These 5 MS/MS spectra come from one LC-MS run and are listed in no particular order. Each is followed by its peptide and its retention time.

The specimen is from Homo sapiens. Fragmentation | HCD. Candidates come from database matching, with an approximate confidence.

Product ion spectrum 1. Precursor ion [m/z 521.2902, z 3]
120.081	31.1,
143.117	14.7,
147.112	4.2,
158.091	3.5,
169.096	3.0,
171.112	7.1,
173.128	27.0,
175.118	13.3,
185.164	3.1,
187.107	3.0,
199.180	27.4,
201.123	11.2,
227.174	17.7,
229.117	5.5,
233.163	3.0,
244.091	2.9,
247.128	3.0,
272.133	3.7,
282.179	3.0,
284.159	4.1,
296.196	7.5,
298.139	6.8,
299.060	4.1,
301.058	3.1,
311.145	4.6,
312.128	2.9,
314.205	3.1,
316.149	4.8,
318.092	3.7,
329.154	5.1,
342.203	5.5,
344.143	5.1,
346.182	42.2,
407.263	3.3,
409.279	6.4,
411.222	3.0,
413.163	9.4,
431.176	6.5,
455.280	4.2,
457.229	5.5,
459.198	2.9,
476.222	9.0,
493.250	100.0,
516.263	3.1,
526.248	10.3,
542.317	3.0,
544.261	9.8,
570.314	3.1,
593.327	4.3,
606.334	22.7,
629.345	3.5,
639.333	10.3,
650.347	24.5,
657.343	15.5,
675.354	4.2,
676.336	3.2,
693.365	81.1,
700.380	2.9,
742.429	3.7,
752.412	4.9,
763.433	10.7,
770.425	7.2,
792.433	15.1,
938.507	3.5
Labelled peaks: 175.12 [y1 +R], 346.18 [y3 +GN], 493.25 [y4 +F], 247.13 [y4²⁺], 606.33 [y5 +I], 693.37 [y6 +S], 792.43 [y7 +V], 227.17 [b2 +LL], 455.28 [b4 +LD], 570.31 [b5 +D], 657.34 [b6 +S], 770.43 [b7 +L], 158.09 [y1-NH3], 272.13 [y2-NH3], 329.15 [y3-NH3], 476.22 [y4-NH3], 675.35 [y6-H2O], 676.34 [y6-NH3], 639.33 [b6-H2O], 752.41 [b7-H2O], 938.51 [b9-H2O], 199.18 [a2], 542.32 [a5], 629.35 [a6], 742.43 [a7], 169.10 [int VS-H2O], 173.13 [int SL-CO], 187.11 [int VS], 201.12 [int SL], 229.12 [int LD], 298.14 [int DSL-H2O], 316.15 [int DSL], 318.09 [int DDS], 342.20 [int LLD], 344.14 [int LDD], 431.18 [int LDDS], 457.23 [int LLDD], 120.08 [imm. F]
Sequence: LLLDDSLVSIFGNR [99%]
RT (min): 210.4

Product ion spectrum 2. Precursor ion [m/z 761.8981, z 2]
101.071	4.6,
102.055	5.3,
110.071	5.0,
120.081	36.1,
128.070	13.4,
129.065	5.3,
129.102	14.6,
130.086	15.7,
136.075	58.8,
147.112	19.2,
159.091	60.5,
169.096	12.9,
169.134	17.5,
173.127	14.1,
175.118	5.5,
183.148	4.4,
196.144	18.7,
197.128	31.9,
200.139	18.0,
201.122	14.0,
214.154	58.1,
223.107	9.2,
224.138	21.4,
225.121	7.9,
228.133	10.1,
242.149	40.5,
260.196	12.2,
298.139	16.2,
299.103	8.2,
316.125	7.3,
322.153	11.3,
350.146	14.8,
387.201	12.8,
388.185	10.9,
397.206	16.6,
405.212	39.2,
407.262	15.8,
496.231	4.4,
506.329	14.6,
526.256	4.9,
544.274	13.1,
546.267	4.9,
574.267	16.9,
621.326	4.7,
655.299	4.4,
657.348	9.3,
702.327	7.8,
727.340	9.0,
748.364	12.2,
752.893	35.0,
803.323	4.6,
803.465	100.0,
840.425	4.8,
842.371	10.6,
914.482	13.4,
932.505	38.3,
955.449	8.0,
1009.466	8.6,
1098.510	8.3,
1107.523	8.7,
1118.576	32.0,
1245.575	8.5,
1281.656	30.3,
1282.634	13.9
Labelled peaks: 147.11 [y1 +K], 260.20 [y2 +L], 407.26 [y3 +F], 506.33 [y4 +V], 803.47 [y7 +PAE], 932.51 [y8 +E], 1118.58 [y9 +W], 1281.66 [y10 +Y], 242.15 [b2 +QL], 405.21 [b3 +Y], 129.10 [y1-H2O], 130.09 [y1-NH3], 224.14 [b2-H2O], 225.12 [b2-NH3], 387.20 [b3-H2O], 388.19 [b3-NH3], 574.27 [b4-NH3], 702.33 [b5-H2O], 1098.51 [b9-H2O], 1245.58 [b10-H2O], 101.07 [a1], 214.15 [a2], 752.89 [prec-H2O²⁺], 169.10 [int PA], 298.14 [int EPA], 322.15 [int YW-CO], 350.15 [int YW], 397.21 [int PAEV], 544.27 [int PAEVF], 102.06 [imm. E], 120.08 [imm. F], 136.08 [imm. Y], 159.09 [imm. W]
Sequence: QLYWEPAEVFLK [99%]
RT (min): 203.4

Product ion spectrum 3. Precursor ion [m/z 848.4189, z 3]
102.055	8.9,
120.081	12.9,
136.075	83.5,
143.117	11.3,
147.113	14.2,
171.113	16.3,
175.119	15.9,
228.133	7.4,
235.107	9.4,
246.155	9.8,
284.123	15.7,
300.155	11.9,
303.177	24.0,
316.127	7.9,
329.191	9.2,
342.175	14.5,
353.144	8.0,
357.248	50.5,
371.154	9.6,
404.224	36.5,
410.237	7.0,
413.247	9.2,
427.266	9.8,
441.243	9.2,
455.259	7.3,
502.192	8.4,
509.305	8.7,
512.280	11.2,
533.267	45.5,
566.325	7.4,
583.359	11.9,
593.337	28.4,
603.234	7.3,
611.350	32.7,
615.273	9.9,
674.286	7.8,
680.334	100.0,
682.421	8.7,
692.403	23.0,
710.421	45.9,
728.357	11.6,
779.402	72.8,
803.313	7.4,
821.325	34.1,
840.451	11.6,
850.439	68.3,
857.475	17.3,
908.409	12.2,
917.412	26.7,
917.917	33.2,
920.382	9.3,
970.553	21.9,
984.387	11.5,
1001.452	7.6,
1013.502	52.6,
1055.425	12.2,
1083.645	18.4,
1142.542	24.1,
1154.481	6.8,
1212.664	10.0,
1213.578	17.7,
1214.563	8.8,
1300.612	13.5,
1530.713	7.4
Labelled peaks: 175.12 [y1 +R], 246.16 [y2 +A], 303.18 [y3 +G], 404.22 [y4 +T], 533.27 [y5 +E], 680.33 [y6 +F], 779.40 [y7 +V], 850.44 [y8 +A], 1013.50 [y9 +Y], 1142.54 [y10 +E], 1213.58 [y11 +A], 1300.61 [y12 +S], 917.41 [y17²⁺], 171.11 [b2 +GL], 455.26 [b6], 512.28 [b7 +G], 611.35 [b8 +V], 710.42 [b9 +V], 908.41 [y17-H2O²⁺], 593.34 [b8-H2O], 692.40 [b9-H2O], 143.12 [a2], 427.27 [a6], 583.36 [a8], 682.42 [a9], 228.13 [int AGV], 235.11 [int YA], 284.12 [int PGE], 371.15 [int PGES], 102.06 [imm. E], 120.08 [imm. F], 136.08 [imm. Y], 917.92 [y17²⁺ 13C]
Sequence: GLVGGAGVVPGESYSAEYAVFETGAR [99%]
RT (min): 183.5

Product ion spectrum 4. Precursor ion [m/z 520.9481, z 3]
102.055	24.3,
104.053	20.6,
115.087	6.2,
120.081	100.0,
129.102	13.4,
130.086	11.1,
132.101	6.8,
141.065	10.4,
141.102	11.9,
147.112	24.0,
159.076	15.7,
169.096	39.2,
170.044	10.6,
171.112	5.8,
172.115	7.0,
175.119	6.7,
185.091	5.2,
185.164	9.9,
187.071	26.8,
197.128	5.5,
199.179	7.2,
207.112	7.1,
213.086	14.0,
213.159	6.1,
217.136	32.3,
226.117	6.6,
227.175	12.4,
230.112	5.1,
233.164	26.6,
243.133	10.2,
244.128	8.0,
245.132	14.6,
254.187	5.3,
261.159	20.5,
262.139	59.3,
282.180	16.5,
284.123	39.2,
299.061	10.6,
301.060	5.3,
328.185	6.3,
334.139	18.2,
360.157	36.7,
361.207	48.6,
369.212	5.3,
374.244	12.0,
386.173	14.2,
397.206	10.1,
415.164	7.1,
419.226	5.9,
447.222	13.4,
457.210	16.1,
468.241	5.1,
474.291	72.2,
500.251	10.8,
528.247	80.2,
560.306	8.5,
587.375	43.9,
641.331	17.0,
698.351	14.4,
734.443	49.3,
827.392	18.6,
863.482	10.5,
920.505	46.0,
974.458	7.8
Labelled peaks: 147.11 [y1 +K], 262.14 [y2 +D], 361.21 [y3 +V], 474.29 [y4 +L], 587.38 [y5 +I], 734.44 [y6 +F], 863.48 [y7 +E], 920.51 [y8 +G], 245.13 [b2 +ML], 360.16 [b3 +D], 457.21 [b4 +P], 528.25 [b5 +A], 641.33 [b6 +I], 698.35 [b7 +G], 827.39 [b8 +E], 974.46 [b9 +F], 129.10 [y1-H2O], 130.09 [y1-NH3], 244.13 [y2-H2O], 217.14 [a2], 500.25 [a5], 141.10 [int PA-CO], 159.08 [int GE-CO], 169.10 [int PA], 171.11 [int IG], 185.09 [int DP-CO], 185.16 [int LV-CO], 187.07 [int GE], 199.18 [int IL-CO], 213.09 [int DP], 213.16 [int LV], 227.18 [int IL], 233.16 [int FI-CO], 261.16 [int FI], 282.18 [int PAI], 284.12 [int DPA], 328.19 [int LVD], 334.14 [int GEF], 374.24 [int FIL], 397.21 [int LDPA], 447.22 [int IGEF], 468.24 [int PAIGE], 102.06 [imm. E], 104.05 [imm. M], 120.08 [imm. F]
Sequence: MLDPAIGEFILVDK [99%]
RT (min): 208.2

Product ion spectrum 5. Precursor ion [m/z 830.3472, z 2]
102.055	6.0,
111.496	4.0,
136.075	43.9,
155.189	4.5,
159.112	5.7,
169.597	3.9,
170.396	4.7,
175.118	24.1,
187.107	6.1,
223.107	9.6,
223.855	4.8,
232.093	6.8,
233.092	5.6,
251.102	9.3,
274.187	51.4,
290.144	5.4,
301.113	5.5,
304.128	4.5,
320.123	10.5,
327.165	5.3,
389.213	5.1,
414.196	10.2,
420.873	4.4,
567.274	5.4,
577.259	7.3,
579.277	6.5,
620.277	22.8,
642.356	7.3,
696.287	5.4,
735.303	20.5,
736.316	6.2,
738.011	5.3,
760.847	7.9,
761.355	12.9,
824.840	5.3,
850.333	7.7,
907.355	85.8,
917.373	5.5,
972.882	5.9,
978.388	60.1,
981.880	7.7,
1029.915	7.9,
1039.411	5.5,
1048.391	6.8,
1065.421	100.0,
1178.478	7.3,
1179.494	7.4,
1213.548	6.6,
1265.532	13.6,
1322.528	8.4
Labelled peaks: 175.12 [y1 +R], 274.19 [y2 +V], 389.21 [y3 +D], 620.28 [y5 +AC[Carbamidomethyl]], 735.30 [y6 +D], 850.33 [y7 +D], 907.36 [y8 +G], 978.39 [y9 +A], 1065.42 [y10 +S], 1265.53 [y12 +SL], 251.10 [b2 +YS], 1048.39 [y10-NH3], 696.29 [y14-H2O²⁺], 233.09 [b2-H2O], 320.12 [b3-H2O], 577.26 [b6-H2O], 223.11 [a2], 232.09 [int SSG], 136.08 [imm. Y]
Sequence: YSSGSLSAGDDAC[Carbamidomethyl]DVR [99%]
RT (min): 69.7